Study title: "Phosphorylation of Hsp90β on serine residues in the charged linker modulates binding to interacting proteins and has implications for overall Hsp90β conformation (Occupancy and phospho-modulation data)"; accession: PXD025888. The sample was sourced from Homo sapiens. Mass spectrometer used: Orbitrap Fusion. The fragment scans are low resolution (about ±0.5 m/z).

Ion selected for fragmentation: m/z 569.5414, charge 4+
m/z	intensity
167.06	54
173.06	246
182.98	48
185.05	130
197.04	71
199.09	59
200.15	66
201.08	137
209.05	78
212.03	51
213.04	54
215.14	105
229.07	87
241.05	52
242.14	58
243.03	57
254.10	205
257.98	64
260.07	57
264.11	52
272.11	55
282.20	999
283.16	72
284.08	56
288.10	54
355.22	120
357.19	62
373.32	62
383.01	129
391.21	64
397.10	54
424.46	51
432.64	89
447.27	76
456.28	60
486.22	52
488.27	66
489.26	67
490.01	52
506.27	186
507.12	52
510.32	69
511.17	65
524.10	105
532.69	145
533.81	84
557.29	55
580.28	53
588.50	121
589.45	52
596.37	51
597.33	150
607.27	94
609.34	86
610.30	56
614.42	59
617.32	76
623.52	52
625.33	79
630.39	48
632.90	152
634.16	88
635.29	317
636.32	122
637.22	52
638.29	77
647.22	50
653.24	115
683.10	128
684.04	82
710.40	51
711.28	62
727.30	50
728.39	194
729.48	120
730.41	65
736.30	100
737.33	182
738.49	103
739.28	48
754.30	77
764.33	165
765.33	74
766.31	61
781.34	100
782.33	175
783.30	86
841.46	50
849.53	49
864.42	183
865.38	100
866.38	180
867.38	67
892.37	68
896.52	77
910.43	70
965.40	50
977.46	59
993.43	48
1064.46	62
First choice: ELR(+10.01)DEEQTAESIK(+8.01)NQMTVK(+8.01)
How sure: 0.99
Other possibilities: none
Calculated mass: 2274.1372 Da
Bond coverage: 10 of 18
Protein match: DNA replication licensing factor MCM6 (MCM6, Q14566)
Order not shown by the fragments: E1-E5, A9-S11, N14-Q15, V18-K19
Annotation: 635.29 is b(5)-H2O or b(16)-H2O³⁺, 254.10 is y(2), 728.39 is y(6), 506.27 is b(8)²⁺ or b(4)-H2O, 864.42 is y(7), 782.33 is b(6), 764.33 is b(6)-H2O, 632.90 is y(11)²⁺, 532.69 is y(9)²⁺ or b(9)-H2O²⁺, 355.22 is y(3), 729.48 is y(6) isotope, 653.24 is b(5), 215.14 is a(2), 865.38 is y(7) isotope, 432.64 is y(7)²⁺, 783.30 is b(6) isotope, 765.33 is b(6)-H2O isotope, 910.43 is b(7), 892.37 is b(7)-H2O, 391.21 is b(3)-H2O, 711.28 is y(6)-NH3, 977.46 is y(8), 486.22 is y(4), 993.43 is b(8)-H2O